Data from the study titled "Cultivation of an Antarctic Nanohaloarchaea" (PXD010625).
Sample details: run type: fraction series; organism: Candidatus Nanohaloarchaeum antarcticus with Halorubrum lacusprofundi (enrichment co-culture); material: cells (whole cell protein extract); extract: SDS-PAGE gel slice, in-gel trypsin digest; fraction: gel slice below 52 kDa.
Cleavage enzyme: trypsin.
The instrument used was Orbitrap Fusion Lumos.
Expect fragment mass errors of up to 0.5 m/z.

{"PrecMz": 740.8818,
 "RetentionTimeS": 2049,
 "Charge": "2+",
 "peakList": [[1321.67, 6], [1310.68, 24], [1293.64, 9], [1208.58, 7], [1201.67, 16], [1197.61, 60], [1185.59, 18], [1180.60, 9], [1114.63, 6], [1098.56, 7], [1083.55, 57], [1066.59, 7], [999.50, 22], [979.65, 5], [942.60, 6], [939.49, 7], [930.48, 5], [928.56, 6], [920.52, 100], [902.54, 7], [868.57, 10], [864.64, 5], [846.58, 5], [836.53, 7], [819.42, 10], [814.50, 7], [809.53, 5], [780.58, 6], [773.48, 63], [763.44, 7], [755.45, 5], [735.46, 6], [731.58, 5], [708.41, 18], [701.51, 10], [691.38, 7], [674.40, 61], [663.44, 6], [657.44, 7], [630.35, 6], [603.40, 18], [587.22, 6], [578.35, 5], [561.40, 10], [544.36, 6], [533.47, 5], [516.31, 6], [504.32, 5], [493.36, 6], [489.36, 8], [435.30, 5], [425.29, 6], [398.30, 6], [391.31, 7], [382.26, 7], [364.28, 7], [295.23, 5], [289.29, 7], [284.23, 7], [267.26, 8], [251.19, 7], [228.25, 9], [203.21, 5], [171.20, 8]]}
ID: AVLNYFVANAENR
Posterior probability: 0.99
Mods: none
Formula: C66H101N19O20
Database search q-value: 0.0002
Order taken from the database: A1-V2, A10-E11, N12-R13
Annotation:
171.20,b2
267.26,b3-NH3
284.23,b3
289.29,y2
398.30,b4
489.36,y4
544.36,b5-NH3
561.40,b5
603.40,y5
657.44,y6-NH3
674.40,y6
691.38,b6-NH3
708.41,b6
755.45,y7-H2O
773.48,y7
902.54,y8-H2O
920.52,y8
1066.59,y9-NH3
1083.55,y9
1180.60,y10-NH3
1197.61,y10
1293.64,y11-NH3
1310.68,y11